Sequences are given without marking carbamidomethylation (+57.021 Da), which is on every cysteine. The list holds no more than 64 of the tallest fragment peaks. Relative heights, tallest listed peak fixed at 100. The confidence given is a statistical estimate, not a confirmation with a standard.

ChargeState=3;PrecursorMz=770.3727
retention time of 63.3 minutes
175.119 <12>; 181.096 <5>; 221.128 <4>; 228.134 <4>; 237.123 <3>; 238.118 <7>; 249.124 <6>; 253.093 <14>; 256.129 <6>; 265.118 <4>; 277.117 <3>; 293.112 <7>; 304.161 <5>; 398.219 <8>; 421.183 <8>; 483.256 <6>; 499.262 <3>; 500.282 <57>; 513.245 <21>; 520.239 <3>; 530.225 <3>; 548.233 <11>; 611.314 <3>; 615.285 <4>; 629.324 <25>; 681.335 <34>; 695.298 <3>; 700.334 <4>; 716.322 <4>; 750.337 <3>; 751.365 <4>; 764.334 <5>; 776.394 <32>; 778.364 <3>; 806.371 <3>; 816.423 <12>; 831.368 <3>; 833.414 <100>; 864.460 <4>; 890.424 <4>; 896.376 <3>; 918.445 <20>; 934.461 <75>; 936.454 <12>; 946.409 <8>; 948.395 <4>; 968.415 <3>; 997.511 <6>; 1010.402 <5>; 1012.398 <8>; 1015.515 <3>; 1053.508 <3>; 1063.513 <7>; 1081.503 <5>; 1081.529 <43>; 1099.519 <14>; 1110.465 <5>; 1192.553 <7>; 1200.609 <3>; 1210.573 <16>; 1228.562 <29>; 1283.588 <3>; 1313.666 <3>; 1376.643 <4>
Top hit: FIHDPAPGTYEFTGFEPVER
Probability correct: 90%
Modified residues: none
Share of listed intensity explained: 83%
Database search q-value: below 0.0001
Precursor neutral mass: 2308.096 Da
Ions assigned:
175.119 <12> "y1"; 181.096 <5> "?"; 221.128 <4> "FT-28 internal"; 228.134 <4> "?"; 237.123 <3> "TY-28 internal"; 238.118 <7> "PGT-18 internal"; 249.124 <6> "FT internal"; 253.093 <14> "HD internal"; 256.129 <6> "PGT internal"; 265.118 <4> "TY internal"; 277.117 <3> "EF internal"; 293.112 <7> "YE internal"; 304.161 <5> "y2"; 398.219 <8> "b3"; 421.183 <8> "HDPA internal"; 483.256 <6> "y4-17"; 499.262 <3> "?"; 500.282 <57> "y4"; 513.245 <21> "b4"; 520.239 <3> "?"; 530.225 <3> "?"; 548.233 <11> "PGTYE internal"; 611.314 <3> "y5-18"; 615.285 <4> "?"; 629.324 <25> "y5"; 681.335 <34> "b6"; 695.298 <3> "PGTYEF internal"; 700.334 <4> "?"; 716.322 <4> "?"; 750.337 <3> "?"; 751.365 <4> "?"; 764.334 <5> "?"; 776.394 <32> "y6"; 778.364 <3> "?"; 806.371 <3> "y14-17(2+)"; 816.423 <12> "?"; 831.368 <3> "?"; 833.414 <100> "y7"; 864.460 <4> "?"; 890.424 <4> "?"; 896.376 <3> "?"; 918.445 <20> "b9-18"; 934.461 <75> "y8"; 936.454 <12> "b9"; 946.409 <8> "?"; 948.395 <4> "?"; 968.415 <3> "?"; 997.511 <6> "?"; 1010.402 <5> "?"; 1012.398 <8> "?"; 1015.515 <3> "?"; 1053.508 <3> "?"; 1063.513 <7> "y9-18"; 1081.503 <5> "y19(2+)"; 1081.529 <43> "y9"; 1099.519 <14> "b10"; 1110.465 <5> "?"; 1192.553 <7> "y10-18"; 1200.609 <3> "?"; 1210.573 <16> "y10"; 1228.562 <29> "b11"; 1283.588 <3> "?"; 1313.666 <3> "?"; 1376.643 <4> "?"

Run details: Organism: Sordaria macrospora. The sample: strain: R19027 (wild type); genotype: wild type; genome: PRJNA391581; material: mycelium; time: 7 days; medium: BMM liquid medium; method: trypsin digestion, pH 8. The peptides result from digestion with trypsin.